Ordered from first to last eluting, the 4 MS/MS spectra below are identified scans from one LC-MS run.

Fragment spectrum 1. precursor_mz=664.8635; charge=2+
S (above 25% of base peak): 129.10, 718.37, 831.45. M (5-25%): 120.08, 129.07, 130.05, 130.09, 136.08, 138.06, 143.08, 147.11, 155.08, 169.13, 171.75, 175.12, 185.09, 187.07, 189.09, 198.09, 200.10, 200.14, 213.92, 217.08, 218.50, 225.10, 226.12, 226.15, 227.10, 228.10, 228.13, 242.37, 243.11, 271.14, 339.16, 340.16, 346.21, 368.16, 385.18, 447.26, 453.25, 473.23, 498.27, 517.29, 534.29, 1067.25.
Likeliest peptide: GAAANIIPSSTGAAK
Confidence: 99%
Modifications: none; Elemental formula: C56H97N17O20; Theoretical neutral mass: 1327.7096 Da; Error: +2.2 ppm
Explained peaks:
129.07,b2
129.10,y1-H2O
130.09,y1-NH3
147.11,y1
200.10,b3
200.14,y2-H2O
271.14,b4
346.21,y4
368.16,b5-NH3
385.18,b5
447.26,y5
498.27,b6
534.29,y6
718.37,y8
831.45,y9

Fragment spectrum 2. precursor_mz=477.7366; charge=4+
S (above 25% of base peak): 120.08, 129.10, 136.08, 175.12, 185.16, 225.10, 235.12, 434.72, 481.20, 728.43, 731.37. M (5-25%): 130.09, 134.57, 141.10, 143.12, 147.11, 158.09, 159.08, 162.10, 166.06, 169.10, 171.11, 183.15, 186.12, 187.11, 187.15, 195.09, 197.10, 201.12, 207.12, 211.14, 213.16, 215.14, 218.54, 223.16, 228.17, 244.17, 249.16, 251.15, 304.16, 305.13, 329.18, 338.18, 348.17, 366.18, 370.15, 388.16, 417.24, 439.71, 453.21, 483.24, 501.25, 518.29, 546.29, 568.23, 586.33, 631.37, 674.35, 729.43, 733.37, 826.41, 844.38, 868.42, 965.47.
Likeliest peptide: VLYSHLDDPHGQEIER
Confidence: 99%
Modifications: none; Elemental formula: C83H126N24O28; Theoretical neutral mass: 1906.9173 Da; Error: -0.0 ppm
Explained peaks:
136.08,imm Y
158.09,y1-NH3
175.12,y1
185.16,a2
213.16,b2
304.16,y2
338.18,int. SHL
366.18,int. HLD
370.15,int. YSH-H2O
388.16,int. YSH
417.24,y3
434.72,y7²⁺
453.21,int. SHLD
481.20,int. HLDD
483.24,y8²⁺
501.25,int. LYSH
546.29,y4
674.35,y5
731.37,y6
868.42,y7
965.47,y8

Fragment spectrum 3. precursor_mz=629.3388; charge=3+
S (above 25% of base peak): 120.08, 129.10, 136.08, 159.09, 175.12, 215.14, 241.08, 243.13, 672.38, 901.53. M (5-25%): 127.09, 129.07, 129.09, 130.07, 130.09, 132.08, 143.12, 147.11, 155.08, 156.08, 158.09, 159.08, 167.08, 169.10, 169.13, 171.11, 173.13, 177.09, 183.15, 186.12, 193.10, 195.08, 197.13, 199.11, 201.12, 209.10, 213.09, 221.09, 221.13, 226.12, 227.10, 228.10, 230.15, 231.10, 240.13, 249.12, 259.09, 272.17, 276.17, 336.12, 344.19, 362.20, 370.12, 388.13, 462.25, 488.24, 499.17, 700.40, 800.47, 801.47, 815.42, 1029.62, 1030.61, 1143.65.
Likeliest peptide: IEEEELNKTKPIWTR
Confidence: 99%
Modifications: none; Elemental formula: C84H136N22O27; Theoretical neutral mass: 1884.9945 Da; Error: +0.0 ppm
Explained peaks:
158.09,y1-NH3
159.09,imm W
175.12,y1
215.14,a2
243.13,b2
276.17,y2
370.12,int. EEE-H2O
388.13,int. EEE
462.25,y3
672.38,y5
800.47,y6
901.53,y7
1029.62,y8
1143.65,y9

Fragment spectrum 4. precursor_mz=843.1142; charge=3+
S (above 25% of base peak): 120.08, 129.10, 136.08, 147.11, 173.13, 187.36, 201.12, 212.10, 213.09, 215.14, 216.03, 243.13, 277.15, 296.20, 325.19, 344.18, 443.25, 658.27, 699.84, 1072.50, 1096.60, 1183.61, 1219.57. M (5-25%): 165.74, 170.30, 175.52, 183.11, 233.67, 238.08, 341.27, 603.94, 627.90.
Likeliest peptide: VTLELGGKSPNIVFPDADLDDAIK
Confidence: 90%
Modifications: none; Elemental formula: C113H183N27O38; Theoretical neutral mass: 2526.3217 Da; Error: -0.4 ppm
Explained peaks:
120.08,imm F
129.10,y1-H2O
147.11,y1
173.13,a2
183.11,b2-H2O
201.12,b2
296.20,b3-H2O
325.19,int. PNI
443.25,b4
1072.50,y10
1096.60,b11
1219.57,y11

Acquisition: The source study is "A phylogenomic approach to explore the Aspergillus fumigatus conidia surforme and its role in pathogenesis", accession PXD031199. Digestion was done with trypsin. Mass spectrometer: Q Exactive HF.